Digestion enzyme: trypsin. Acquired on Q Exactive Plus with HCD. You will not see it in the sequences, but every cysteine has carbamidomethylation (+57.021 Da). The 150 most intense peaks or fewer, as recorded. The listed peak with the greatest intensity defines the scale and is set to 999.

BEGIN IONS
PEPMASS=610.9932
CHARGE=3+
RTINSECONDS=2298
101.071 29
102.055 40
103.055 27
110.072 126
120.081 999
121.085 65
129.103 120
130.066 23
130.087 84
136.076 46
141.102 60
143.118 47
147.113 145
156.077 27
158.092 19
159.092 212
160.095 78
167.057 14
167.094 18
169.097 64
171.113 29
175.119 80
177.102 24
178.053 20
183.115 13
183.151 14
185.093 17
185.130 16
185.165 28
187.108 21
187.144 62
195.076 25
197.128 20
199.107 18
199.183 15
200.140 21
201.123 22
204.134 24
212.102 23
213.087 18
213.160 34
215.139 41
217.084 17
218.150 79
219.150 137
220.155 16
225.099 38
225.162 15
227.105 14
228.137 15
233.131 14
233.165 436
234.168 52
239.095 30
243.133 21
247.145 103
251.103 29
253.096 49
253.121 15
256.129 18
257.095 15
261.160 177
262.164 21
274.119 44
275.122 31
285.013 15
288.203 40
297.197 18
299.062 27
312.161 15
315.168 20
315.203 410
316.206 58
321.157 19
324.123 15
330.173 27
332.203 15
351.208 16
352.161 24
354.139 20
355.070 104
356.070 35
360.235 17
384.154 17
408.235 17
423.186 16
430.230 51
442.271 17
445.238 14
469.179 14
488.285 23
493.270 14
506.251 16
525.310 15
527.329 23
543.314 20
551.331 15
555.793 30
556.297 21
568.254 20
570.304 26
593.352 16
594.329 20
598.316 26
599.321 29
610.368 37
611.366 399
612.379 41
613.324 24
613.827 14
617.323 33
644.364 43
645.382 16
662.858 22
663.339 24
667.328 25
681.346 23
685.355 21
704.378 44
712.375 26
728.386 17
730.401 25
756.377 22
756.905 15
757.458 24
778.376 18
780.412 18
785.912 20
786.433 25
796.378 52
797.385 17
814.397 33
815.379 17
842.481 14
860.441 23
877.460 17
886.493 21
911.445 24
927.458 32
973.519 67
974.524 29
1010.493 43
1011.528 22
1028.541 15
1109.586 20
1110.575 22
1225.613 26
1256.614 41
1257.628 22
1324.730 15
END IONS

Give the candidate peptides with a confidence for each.
FLFVVDHSEITIDPAK, probability 99%

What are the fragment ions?
147.113 = y1 | 218.150 = y2 | 315.203 = y3 | 430.230 = y4 | 543.314 = y5 | 644.364 = y6 | 886.493 = y8 | 973.519 = y9 | 1110.575 = y10 | 555.793 = y10++ | 1225.613 = y11 | 712.375 = y13++ | 785.912 = y14++ | 261.160 = b2 | 129.103 = y1-H2O | 130.087 = y1-NH3 | 200.140 = y2-H2O | 201.123 = y2-NH3 | 233.165 = a2 | 141.102 = int PA-CO | 169.097 = int PA | 185.093 = int DP-CO | 187.144 = int IT-CO | 197.128 = int IT-H2O | 213.087 = int DP | 215.139 = int IT | 217.084 = int SE | 219.150 = int FV-CO | 225.099 = int HS | 243.133 = int EI | 247.145 = int FV | 352.161 = int VDH | 354.139 = int HSE | 102.055 = imm. E | 110.072 = imm. H | 120.081 = imm. F | 121.085 = imm. F M+1 | 220.155 = int FV-CO M+1 | 234.168 = a2 M+1 | 262.164 = b2 M+1 | 316.206 = y3 M+1 | 556.297 = y10++ M+1 | 974.524 = y9 M+1

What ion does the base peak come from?
The ion imm. F accounts for m/z 120.081: the immonium ion of phenylalanine.